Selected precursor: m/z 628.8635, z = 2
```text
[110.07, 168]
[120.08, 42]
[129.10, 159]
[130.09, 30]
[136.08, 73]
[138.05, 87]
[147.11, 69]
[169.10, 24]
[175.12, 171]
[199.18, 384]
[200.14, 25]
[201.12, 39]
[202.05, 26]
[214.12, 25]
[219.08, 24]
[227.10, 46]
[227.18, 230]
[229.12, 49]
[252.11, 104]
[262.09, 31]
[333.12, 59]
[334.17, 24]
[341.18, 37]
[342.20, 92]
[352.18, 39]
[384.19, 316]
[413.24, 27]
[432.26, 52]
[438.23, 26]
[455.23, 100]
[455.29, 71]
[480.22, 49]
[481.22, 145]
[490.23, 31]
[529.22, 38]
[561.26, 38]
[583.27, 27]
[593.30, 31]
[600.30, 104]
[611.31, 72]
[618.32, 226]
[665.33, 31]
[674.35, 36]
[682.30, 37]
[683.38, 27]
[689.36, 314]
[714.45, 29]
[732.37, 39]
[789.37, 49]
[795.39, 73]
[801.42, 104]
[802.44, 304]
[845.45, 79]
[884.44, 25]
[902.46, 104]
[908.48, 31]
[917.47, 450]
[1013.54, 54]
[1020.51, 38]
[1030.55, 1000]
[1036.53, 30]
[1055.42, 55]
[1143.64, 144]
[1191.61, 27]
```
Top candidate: IILDLAGEERK
Reliability: 0.99
Not ruled out: n/a
Mods: none
Backbone bonds with an ion: 8 of 10
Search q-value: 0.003
Residues whose order the peaks leave open: G7-E8, E9-R10
Peak assignments:
```text
[110.07, 168] "n/a"
[120.08, 42] "n/a"
[129.10, 159] "y1-H2O"
[130.09, 30] "y1-NH3"
[136.08, 73] "n/a"
[138.05, 87] "n/a"
[147.11, 69] "y1"
[169.10, 24] "n/a"
[175.12, 171] "n/a"
[199.18, 384] "a2"
[200.14, 25] "n/a"
[201.12, 39] "int(LD-CO)"
[202.05, 26] "n/a"
[214.12, 25] "n/a"
[219.08, 24] "n/a"
[227.10, 46] "n/a"
[227.18, 230] "b2"
[229.12, 49] "int(LD)"
[252.11, 104] "n/a"
[262.09, 31] "n/a"
[333.12, 59] "n/a"
[334.17, 24] "n/a"
[341.18, 37] "n/a"
[342.20, 92] "int(ILD)"
[352.18, 39] "n/a"
[384.19, 316] "n/a"
[413.24, 27] "int(LDLA)"
[432.26, 52] "y3"
[438.23, 26] "n/a"
[455.23, 100] "n/a"
[455.29, 71] "b4"
[480.22, 49] "n/a"
[481.22, 145] "n/a"
[490.23, 31] "n/a"
[529.22, 38] "n/a"
[561.26, 38] "n/a"
[583.27, 27] "n/a"
[593.30, 31] "n/a"
[600.30, 104] "n/a"
[611.31, 72] "n/a"
[618.32, 226] "y5"
[665.33, 31] "n/a"
[674.35, 36] "n/a"
[682.30, 37] "n/a"
[683.38, 27] "n/a"
[689.36, 314] "y6"
[714.45, 29] "n/a"
[732.37, 39] "n/a"
[789.37, 49] "n/a"
[795.39, 73] "n/a"
[801.42, 104] "n/a"
[802.44, 304] "y7"
[845.45, 79] "n/a"
[884.44, 25] "n/a"
[902.46, 104] "n/a"
[908.48, 31] "n/a"
[917.47, 450] "y8"
[1013.54, 54] "n/a"
[1020.51, 38] "n/a"
[1030.55, 1000] "y9"
[1036.53, 30] "n/a"
[1055.42, 55] "n/a"
[1143.64, 144] "y10"
[1191.61, 27] "n/a"
```

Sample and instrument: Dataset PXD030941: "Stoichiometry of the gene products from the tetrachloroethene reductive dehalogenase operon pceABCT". The peptides come from proteins digested with trypsin. Spectrometer: Orbitrap Exploris 480.